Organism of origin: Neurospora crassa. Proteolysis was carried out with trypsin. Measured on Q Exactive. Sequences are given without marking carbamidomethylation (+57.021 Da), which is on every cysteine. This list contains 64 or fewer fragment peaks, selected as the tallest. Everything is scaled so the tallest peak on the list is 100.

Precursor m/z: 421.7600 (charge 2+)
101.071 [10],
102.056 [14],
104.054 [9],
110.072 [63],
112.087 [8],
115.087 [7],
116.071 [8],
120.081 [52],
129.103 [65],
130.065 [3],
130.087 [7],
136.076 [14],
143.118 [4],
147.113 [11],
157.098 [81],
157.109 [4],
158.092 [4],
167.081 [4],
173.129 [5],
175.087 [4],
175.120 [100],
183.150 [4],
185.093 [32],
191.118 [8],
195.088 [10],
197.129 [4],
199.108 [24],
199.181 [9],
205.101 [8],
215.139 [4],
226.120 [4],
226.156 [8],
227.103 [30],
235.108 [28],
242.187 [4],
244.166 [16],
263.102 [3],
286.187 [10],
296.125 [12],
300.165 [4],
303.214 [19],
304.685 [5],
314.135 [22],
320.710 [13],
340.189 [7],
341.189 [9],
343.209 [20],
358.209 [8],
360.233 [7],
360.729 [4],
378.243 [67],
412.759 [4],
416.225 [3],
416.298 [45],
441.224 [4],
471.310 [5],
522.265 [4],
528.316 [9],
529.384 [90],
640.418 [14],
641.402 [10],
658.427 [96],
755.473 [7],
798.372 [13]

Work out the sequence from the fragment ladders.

Precursor at m/z 421.7600 and 2+, hence neutral mass 841.505 Da.

y series, read from the C-terminus, starting from water plus a proton (19.018):
y1 175.120: +156.102 = R
y2 303.214: +128.094 = K
y3 416.298: +113.084 = L/I
y4 529.384: +113.086 = L/I
y5 658.427: +129.043 = E
y6 755.473: +97.046 = P
Intact peptide (MH+) less the final y ion: 87.04 = S

b series, N-terminal residue first, counted from a proton (1.007):
b2 185.093: +184.086 = a gap that fits P + S (order open)
b3 314.135: +129.042 = E

SPELIKR matches; calculated mass 841.502 Da. Caveat: nothing in these steps tells L from I.

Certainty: 0.99
Fragment annotation:
m/z 102.056: imm. E
m/z 112.087: imm. R-NH3
m/z 157.098: a2
m/z 157.109: y1-H2O
m/z 158.092: y1-NH3
m/z 167.081: b2-H2O
m/z 175.120: y1
m/z 185.093: b2
m/z 199.108: internal PE-CO
m/z 227.103: internal PE
m/z 242.187: internal IK
m/z 286.187: y2-NH3
m/z 296.125: b3-H2O
m/z 303.214: y2
m/z 314.135: b3
m/z 320.710: y5-H2O++
m/z 340.189: internal PEL
m/z 378.243: y6++
m/z 412.759: prec-H2O++
m/z 416.298: y3
m/z 529.384: y4
m/z 640.418: y5-H2O
m/z 641.402: y5-NH3
m/z 658.427: y5
m/z 755.473: y6